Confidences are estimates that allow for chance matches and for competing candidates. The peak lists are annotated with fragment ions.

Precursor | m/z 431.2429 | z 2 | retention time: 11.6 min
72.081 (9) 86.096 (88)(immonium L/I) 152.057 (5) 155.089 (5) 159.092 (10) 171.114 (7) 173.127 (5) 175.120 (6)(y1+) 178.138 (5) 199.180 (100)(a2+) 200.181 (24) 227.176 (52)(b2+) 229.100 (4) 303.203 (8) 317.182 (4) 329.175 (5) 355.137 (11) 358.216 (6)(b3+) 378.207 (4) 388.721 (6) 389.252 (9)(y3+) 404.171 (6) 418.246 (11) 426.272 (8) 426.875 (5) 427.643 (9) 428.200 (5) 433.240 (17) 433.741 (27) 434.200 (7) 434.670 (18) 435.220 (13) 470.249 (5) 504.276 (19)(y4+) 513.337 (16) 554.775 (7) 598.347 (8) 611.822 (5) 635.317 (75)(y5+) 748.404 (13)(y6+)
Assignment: LLMDTLR (very likely)
Chemical formula: C37H68N10O11S
Theoretical neutral mass: 860.4790 Da
Mass error: -9.0 ppm
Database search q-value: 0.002
From protein: Ribonucleoside-diphosphate reductase (nrdA, Q88NM8)
Residues: 226-232
Residues the ladder does not order: T5-L6

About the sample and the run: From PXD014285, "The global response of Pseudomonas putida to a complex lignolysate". organism=Pseudomonas putida KT2440. The sample: strain: KT2440; material: cell pellet; time: 10 hours. Enzyme used for proteolysis: trypsin. Instrument of acquisition: 6550 iFunnel Q-TOF LC/MS.